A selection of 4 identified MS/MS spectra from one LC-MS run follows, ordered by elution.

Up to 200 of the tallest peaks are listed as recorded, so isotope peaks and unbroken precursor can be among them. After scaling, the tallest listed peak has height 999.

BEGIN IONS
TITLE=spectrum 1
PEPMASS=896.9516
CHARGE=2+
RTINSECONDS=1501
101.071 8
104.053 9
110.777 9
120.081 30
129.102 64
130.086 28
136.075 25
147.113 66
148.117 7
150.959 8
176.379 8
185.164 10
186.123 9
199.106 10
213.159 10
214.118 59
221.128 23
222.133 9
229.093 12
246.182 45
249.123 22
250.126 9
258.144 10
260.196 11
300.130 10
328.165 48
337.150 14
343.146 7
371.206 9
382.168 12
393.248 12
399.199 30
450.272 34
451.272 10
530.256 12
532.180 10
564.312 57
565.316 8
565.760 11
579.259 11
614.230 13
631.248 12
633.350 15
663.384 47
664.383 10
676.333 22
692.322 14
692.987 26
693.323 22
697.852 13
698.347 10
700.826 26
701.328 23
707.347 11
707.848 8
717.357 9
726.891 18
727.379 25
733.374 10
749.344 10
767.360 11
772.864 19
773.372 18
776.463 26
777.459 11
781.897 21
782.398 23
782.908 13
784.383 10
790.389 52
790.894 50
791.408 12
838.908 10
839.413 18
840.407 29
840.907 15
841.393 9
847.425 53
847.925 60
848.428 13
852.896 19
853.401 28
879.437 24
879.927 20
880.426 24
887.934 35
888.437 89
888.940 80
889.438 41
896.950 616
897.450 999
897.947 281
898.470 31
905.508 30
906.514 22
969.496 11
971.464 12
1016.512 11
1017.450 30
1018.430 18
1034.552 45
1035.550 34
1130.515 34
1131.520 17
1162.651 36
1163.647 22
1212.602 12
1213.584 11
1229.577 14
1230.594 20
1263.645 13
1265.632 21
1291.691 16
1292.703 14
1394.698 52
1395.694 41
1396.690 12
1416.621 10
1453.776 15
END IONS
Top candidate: VNNACEKEEIVNGFVK
Chance of being right: 90%
What each peak is: 897.450: precursor²⁺ M+1, 896.950: precursor²⁺, 897.947: precursor²⁺ M+2, 888.437: precursor-NH3²⁺, 888.940: precursor-NH3²⁺ M+1, 147.113: y1, 129.102: y1-H2O, 214.118: b2, 564.312: y5, 790.389: y14²⁺, 1394.698: y12, 790.894: y14²⁺ M+1, 328.165: b3, 663.384: y6, 246.182: y2, 1034.552: y9, 889.438: precursor-NH3²⁺ M+2, 1395.694: y12 M+1, 1162.651: y10, 887.934: precursor-H2O²⁺, 1035.550: y9 M+1, 450.272: y4, 1130.515: b10, 399.199: b4, 120.081: F immonium, 905.508: y8, 130.086: y1-NH3, 700.826: b13²⁺, 776.463: y7, 701.328: b13²⁺ M+1, 906.514: y8 M+1, 1163.647: y10 M+1, 839.413: y15-NH3²⁺ M+1, 1131.520: b10 M+1, 1291.691: y11, 692.322: b13-NH3²⁺, 1229.577: b11, 1292.703: y11 M+1, 697.852: y12²⁺, 614.230: b6-NH3, 393.248: y3, 382.168: b4-NH3, 229.093: internal-NN, 1396.690: y12 M+2, 631.248: b6, 565.760: b10²⁺, 185.164: internal-IV-CO, 838.908: y15-NH3²⁺, 258.144: internal-EK, 733.374: y13²⁺, 300.130: internal-NNA, 213.159: internal-IV, 664.383: y6 M+1, 698.347: y12²⁺ M+1, 451.272: y4 M+1, 371.206: a4, 186.123: a2, 565.316: y5 M+1, 148.117: y1 M+1

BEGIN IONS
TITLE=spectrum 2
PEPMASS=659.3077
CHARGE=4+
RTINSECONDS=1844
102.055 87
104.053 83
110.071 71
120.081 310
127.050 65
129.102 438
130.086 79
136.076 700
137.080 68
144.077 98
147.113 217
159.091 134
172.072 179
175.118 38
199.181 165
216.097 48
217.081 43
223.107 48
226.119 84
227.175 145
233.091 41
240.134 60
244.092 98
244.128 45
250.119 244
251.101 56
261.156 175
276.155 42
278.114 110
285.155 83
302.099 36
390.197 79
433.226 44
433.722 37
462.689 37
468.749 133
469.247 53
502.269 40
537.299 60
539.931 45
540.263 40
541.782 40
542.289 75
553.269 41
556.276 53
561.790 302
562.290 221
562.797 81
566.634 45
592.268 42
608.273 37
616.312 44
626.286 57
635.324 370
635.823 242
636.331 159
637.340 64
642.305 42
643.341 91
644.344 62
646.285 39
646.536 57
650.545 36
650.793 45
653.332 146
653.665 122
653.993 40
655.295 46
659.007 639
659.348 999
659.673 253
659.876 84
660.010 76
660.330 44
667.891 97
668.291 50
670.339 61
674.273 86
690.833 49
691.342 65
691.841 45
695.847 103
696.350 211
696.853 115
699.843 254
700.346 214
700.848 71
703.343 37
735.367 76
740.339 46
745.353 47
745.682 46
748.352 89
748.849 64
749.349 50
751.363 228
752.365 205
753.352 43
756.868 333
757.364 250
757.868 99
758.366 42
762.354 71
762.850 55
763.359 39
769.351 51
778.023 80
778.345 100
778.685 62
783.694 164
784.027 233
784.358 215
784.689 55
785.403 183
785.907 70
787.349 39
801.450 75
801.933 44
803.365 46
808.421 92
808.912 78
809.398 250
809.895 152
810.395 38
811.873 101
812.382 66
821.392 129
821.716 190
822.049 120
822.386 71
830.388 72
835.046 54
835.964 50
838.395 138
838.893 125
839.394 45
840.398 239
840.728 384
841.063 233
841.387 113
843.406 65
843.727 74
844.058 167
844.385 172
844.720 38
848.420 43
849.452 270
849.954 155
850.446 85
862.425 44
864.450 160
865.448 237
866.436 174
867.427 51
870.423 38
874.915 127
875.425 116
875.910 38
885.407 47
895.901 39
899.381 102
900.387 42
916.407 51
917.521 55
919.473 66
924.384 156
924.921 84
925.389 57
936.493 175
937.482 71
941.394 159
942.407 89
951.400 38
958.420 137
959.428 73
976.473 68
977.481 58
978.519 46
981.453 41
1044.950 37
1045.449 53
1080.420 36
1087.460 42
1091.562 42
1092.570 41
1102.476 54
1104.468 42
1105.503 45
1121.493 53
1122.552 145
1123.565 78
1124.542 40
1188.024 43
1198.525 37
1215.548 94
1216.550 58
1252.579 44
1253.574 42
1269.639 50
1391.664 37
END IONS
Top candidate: NGLDRETGDYNEFWAGRDYLNK as its M+1 isotope
Chance of being right: 99%
What each peak is: 136.076: Y immonium, 129.102: y1-H2O, 840.728: y21³⁺ M+1, 635.324: y10²⁺, 756.868: y12²⁺, 120.081: F immonium, 561.790: y9²⁺, 699.843: y11²⁺, 757.364: y12²⁺ M+1, 250.119: internal-YN-CO, 635.823: y10²⁺ M+1, 840.398: y21³⁺, 865.448: y7, 784.027: y19³⁺ M+1, 841.063: y21³⁺ M+2, 562.290: y9²⁺ M+1, 147.113: y1, 784.358: y19³⁺ M+2, 700.346: y11²⁺ M+1, 172.072: b2, 261.156: y2, 936.493: y8, 783.694: y19³⁺, 941.394: b9-NH3, 1122.552: y9, 838.395: y13²⁺, 958.420: b9, 159.091: W immonium, 468.749: y8²⁺, 821.392: y20³⁺, 838.893: y13²⁺ M+1, 278.114: internal-YN, 757.868: y12²⁺ M+2, 244.092: internal-NE, 144.077: a2, 808.421: y6, 748.352: y12-NH3²⁺, 102.055: E immonium, 674.273: b12-NH3²⁺, 285.155: b3, 562.797: y9²⁺ M+2, 130.086: y1-NH3, 1123.565: y9 M+1, 959.428: b9 M+1, 700.848: y11²⁺ M+2, 137.080: Y immonium M+1, 919.473: y8-NH3, 843.406: b8, 691.342: y11-NH3²⁺, 748.849: y12-NH3²⁺ M+1, 537.299: y4, 784.689: y19³⁺ M+3, 469.247: y8²⁺ M+1, 1121.493: b10, 556.276: b5, 769.351: b7-NH3, 749.349: y12-NH3²⁺ M+2, 668.291: b6-NH3, 1269.639: y10, 690.833: y11-H2O²⁺, 216.097: internal-NE-CO, 745.353: y18³⁺, 745.682: y18³⁺ M+1, 839.394: y13²⁺ M+2, 244.128: y2-NH3, 691.841: y11-NH3²⁺ M+1, 433.226: y7²⁺, 848.420: y7-NH3, 758.366: y12²⁺ M+3, 1104.468: b10-NH3, 553.269: y9-NH3²⁺, 895.901: y14²⁺

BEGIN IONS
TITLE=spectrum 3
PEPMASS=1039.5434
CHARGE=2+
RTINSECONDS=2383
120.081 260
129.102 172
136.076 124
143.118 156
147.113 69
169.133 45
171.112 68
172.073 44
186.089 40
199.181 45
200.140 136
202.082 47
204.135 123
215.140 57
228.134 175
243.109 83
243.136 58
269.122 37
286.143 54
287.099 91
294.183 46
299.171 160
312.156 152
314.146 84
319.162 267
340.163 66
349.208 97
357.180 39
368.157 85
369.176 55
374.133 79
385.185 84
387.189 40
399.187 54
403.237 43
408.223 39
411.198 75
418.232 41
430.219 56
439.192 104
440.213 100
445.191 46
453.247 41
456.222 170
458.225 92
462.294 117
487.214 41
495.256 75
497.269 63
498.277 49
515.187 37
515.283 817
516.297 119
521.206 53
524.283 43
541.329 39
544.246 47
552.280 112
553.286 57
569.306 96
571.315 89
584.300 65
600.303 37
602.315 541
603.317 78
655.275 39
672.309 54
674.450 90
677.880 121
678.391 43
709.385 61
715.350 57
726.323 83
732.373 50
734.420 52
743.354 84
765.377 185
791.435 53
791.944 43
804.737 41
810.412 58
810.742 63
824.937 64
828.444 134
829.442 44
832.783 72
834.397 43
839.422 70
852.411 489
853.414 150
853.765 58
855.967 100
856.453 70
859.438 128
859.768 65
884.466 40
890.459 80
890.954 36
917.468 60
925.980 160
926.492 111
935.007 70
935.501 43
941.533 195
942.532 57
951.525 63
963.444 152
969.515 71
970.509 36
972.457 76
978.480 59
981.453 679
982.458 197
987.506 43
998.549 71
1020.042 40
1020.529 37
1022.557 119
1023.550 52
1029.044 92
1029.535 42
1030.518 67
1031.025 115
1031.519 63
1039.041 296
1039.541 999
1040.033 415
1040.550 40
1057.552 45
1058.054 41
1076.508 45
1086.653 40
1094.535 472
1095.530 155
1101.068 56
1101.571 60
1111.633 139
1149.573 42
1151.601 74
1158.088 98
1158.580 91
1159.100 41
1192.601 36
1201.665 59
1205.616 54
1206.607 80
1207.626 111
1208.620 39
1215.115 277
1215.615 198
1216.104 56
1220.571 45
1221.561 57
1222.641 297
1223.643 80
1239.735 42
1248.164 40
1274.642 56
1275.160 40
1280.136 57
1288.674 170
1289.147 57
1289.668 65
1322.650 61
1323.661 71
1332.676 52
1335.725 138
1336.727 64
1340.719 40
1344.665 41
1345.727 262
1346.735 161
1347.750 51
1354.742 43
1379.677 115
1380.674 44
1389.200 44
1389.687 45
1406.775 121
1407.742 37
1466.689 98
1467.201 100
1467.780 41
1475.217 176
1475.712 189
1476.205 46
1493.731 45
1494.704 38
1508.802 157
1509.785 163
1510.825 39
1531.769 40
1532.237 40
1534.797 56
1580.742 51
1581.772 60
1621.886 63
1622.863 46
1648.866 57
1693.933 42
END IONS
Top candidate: NIAMNQAIAEANKTLSNFK
Chance of being right: 99%
What each peak is: 1039.541: precursor²⁺, 1222.641: y11, 120.081: F immonium, 228.134: b2, 129.102: y1-H2O, 925.980: y17²⁺, 299.171: b3, 1335.725: y12, 200.140: a2, 1406.775: y13, 1022.557: y9, 1031.025: precursor-NH3²⁺, 314.146: internal-NQA, 743.354: b7, 726.323: b7-NH3, 890.459: y16²⁺, 1223.643: y11 M+1, 495.256: y4, 1151.601: y10, 147.113: y1, 824.937: y15²⁺, 1336.727: y12 M+1, 951.525: y8, 1031.519: precursor-NH3²⁺ M+1, 709.385: y6, 917.468: y17-NH3²⁺, 1648.866: y15, 430.219: b4, 1205.616: y11-NH3, 672.309: b6, 294.183: y2, 408.223: y3, 890.954: y16²⁺ M+1

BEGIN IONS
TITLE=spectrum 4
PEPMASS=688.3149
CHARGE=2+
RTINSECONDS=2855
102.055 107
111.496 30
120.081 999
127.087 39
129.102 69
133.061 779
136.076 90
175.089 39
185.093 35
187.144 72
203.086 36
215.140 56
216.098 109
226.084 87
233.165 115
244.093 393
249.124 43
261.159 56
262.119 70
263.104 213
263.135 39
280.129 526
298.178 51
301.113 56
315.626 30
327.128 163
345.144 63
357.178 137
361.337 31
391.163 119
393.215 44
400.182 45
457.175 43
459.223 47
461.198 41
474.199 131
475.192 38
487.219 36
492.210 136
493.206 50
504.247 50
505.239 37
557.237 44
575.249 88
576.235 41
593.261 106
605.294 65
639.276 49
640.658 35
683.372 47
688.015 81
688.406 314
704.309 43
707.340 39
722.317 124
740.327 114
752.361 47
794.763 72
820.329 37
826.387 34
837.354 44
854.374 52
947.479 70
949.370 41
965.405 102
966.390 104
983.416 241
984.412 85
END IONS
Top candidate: NETFTFNELFN
Chance of being right: 99%
What each peak is: 120.081: F immonium, 133.061: y1, 280.129: y2, 244.093: b2, 983.416: b8, 263.104: y2-NH3, 327.128: b3-H2O, 357.178: internal-NEL, 492.210: b4, 474.199: b4-H2O, 722.317: b6-H2O, 391.163: internal-FNE, 233.165: internal-LF-CO, 740.327: b6, 216.098: a2, 102.055: E immonium, 593.261: b5, 966.390: b8-NH3, 965.405: b8-H2O, 575.249: b5-H2O, 226.084: b2-H2O, 984.412: b8 M+1, 262.119: y2-H2O, 345.144: b3, 261.159: internal-LF, 854.374: b7, 504.247: y4-H2O, 393.215: y3, 837.354: b7-NH3, 249.124: internal-TF, 576.235: b5-NH3, 475.192: b4-NH3, 505.239: y4-NH3

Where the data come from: Organisms in this study: Cellulophaga lytica and Pseudosulfitobacter pseudonitzschiae. Sample conditions: material: cells from agar colonies; medium: RMAR agar (1.2% agar). The protease here was trypsin. Which instrument and fragmentation? Orbitrap Exploris 480 and HCD.